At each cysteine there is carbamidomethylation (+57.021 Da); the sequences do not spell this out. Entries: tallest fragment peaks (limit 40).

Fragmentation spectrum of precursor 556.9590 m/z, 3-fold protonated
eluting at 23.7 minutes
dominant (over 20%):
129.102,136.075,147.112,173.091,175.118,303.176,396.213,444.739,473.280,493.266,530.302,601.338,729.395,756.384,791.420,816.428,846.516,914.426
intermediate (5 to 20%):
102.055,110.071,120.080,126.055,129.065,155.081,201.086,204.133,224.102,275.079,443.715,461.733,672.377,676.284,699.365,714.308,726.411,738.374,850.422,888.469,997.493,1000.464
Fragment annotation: 102.055 = E immonium, 129.065 = internal GA, 155.081 = internal GP, 175.118 = y1, 303.176 = y3, 461.733 = b10-H2O 2+, 473.280 = y5, 530.302 = y6, 601.338 = y7, 672.377 = y8, 699.365 = b7, 729.395 = y9, 738.374 = b8-H2O, 756.384 = b8, 816.428 = y10, 997.493 = b11
Call: KGP(+15.99)TGEIGPSGAAGGIGAR
Confidence: favoured, 65%
Precursor neutral mass: 1667.855 Da

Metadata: Sample organism: Actinia fragacea. Conditions of this sample: extract: SDT buffer protein extract, trypsin digest. Cleaved with trypsin. Peptides were fragmented with HCD and the spectra were recorded on Q Exactive HF.